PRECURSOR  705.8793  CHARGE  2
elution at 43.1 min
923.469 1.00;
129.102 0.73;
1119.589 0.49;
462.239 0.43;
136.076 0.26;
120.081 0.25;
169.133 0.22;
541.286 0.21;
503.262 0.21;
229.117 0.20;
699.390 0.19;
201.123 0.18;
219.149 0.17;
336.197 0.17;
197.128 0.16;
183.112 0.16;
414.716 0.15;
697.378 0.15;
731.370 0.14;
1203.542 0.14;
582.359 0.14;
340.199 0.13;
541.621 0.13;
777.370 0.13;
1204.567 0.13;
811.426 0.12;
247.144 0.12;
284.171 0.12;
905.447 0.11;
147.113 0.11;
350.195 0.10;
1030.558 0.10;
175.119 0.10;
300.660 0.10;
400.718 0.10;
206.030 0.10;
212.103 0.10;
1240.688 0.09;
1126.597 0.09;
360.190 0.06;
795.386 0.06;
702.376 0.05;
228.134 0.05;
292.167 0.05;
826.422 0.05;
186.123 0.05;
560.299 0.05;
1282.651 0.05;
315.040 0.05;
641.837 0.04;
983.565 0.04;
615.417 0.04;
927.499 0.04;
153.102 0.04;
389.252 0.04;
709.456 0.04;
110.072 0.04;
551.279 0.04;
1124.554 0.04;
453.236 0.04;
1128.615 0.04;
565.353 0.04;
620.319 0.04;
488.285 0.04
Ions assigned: Imm-H at 110.072; y1-H2O at 129.102; Imm-Y at 136.076; y1 at 147.113; y2 at 284.171; b2 at 292.167; int. YPV at 360.190; b7^2 at 414.716; y7-H2O^2 at 453.236; y7^2 at 462.239; b4 at 488.285; y8-NH3^2 at 503.262; y9^2 at 560.299; y10^2 at 641.837; y5 at 697.378; int. PENWLH at 777.370; y6 at 826.422; y7-H2O at 905.447; y7 at 923.469; y9 at 1119.589; y10 at 1282.651
Assignment: KYPVPENWLHK
Estimated confidence: 99%
Formula: C68H99N17O16 | Calculated monoisotopic mass: 1409.7456 Da | Intensity explained: 49% | Cleavages seen: 8 of 10 | Taxon: Homo sapiens | Observed mass: 1409.744 Da | Order taken from the database: P3-V4, W8-L9

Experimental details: Derived from Homo sapiens. The experiment used HCD for fragmentation.